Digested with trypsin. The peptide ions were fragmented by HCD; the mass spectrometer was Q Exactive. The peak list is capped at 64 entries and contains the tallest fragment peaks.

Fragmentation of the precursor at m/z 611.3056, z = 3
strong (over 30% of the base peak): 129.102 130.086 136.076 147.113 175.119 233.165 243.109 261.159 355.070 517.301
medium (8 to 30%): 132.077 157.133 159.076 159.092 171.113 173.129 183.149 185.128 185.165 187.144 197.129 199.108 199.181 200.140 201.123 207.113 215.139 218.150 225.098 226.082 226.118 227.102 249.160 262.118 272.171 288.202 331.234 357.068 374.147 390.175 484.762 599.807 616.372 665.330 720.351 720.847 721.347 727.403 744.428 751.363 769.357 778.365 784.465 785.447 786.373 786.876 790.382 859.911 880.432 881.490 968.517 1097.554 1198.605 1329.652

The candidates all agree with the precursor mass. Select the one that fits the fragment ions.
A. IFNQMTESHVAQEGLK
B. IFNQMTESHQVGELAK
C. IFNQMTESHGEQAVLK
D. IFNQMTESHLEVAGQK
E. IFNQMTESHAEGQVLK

Choice B, IFNQMTESHQVGELAK. Ion types: b and y; matched: 13 for A, 17 for B, 13 for C, 13 for D and 13 for E.

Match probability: 0.99
Peak annotations: 129.102 = y1-H2O | 130.086 = y1-NH3 | 147.113 = y1 | 157.133 = internal LA-CO | 185.128 = internal LA | 200.140 = y2-H2O | 201.123 = y2-NH3 | 218.150 = y2 | 225.098 = internal SH | 233.165 = a2 | 243.109 = internal NQ | 261.159 = b2 | 262.118 = internal FN | 331.234 = y3 | 374.147 = internal NQM | 390.175 = internal FNQ | 484.762 = y9(2+) | 517.301 = y5 | 599.807 = y11(2+) | 616.372 = y6 | 665.330 = y12(2+) | 720.351 = y13-H2O(2+) | 720.847 = y13-NH3(2+) | 721.347 = y13-NH3(2+)+i | 727.403 = y7-NH3 | 744.428 = y7 | 786.373 = y14(2+) | 786.876 = y14(2+)+i | 859.911 = y15(2+) | 881.490 = y8 | 968.517 = y9 | 1097.554 = y10 | 1198.605 = y11 | 1329.652 = y12